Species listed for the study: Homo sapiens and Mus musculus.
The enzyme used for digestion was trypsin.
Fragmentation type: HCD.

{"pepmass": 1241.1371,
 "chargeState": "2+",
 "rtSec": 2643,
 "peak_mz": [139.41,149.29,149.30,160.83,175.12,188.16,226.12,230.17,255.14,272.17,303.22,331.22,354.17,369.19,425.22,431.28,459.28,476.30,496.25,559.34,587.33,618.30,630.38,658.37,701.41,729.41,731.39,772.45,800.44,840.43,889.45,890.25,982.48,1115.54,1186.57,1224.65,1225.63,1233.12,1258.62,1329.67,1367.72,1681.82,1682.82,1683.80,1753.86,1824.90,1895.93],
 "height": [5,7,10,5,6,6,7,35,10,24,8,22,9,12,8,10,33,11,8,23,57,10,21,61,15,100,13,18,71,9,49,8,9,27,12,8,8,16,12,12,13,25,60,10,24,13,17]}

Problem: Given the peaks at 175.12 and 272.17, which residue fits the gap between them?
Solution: They sit 97.05 apart, and that matches proline (P) (residue mass 97.05).

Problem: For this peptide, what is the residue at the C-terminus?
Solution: R, that is, arginine.

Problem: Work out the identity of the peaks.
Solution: 175.12 (y1), 226.12 (int(PQ)), 230.17 (intact tag), 255.14 (y2-NH3), 272.17 (y2), 303.22 (a1), 331.22 (b1), 354.17 (int(PQQ)), 369.19 (y3-NH3), 431.28 (a2), 459.28 (b2), 496.25 (int(PQQAA)), 559.34 (a3), 587.33 (b3), 630.38 (a4), 658.37 (b4), 701.41 (a5), 729.41 (b5), 772.45 (a6), 800.44 (b6), 889.45 (y8), 1115.54 (y10), 1224.65 (b10), 1681.82 (y16)

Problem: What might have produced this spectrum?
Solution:
* (+229.16)-TQQAAAPQQAAAPEPTSAFNPR - 99%

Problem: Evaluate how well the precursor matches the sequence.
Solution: That is an error of -0.6 ppm, since the calculated m/z is 1241.1378.